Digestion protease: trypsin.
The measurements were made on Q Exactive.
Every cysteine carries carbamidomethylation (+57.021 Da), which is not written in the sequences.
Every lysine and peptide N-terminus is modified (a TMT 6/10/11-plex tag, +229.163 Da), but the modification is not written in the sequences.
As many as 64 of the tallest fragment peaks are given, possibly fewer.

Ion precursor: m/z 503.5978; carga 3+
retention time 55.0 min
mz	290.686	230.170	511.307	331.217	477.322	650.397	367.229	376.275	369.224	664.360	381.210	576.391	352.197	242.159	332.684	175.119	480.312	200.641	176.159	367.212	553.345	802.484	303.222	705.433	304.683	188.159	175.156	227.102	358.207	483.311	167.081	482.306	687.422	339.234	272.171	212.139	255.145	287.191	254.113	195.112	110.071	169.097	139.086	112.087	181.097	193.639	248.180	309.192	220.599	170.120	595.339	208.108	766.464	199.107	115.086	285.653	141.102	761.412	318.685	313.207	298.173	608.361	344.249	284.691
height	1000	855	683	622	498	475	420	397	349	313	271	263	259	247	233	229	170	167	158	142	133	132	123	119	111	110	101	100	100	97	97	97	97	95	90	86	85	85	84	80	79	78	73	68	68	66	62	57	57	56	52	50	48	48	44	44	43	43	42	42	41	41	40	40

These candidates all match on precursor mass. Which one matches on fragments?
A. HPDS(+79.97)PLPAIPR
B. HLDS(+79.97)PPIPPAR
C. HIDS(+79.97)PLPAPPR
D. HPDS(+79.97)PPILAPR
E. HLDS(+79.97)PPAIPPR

Result: E, HLDS(+79.97)PPAIPPR.

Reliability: 99%
Peak labels:
m/z 175.119: y1+ +R
m/z 272.171: y2+ +P
m/z 369.224: y3+ +P
m/z 482.306: y4+ +I
m/z 553.345: y5+ +A
m/z 650.397: y6+ +P
m/z 367.229: b1+ +H
m/z 480.312: b2+ +L
m/z 595.339: b3+ +D
m/z 298.173: b3++
m/z 255.145: y2-NH3+
m/z 352.197: y3-NH3+
m/z 664.360: b4-H3PO4+
m/z 332.684: b4-H3PO4++
m/z 761.412: b5-H3PO4+
m/z 381.210: b5-H3PO4++
m/z 339.234: a1+
m/z 110.071: H immonium
m/z 112.087: R-NH3 immonium
m/z 230.170: whole tag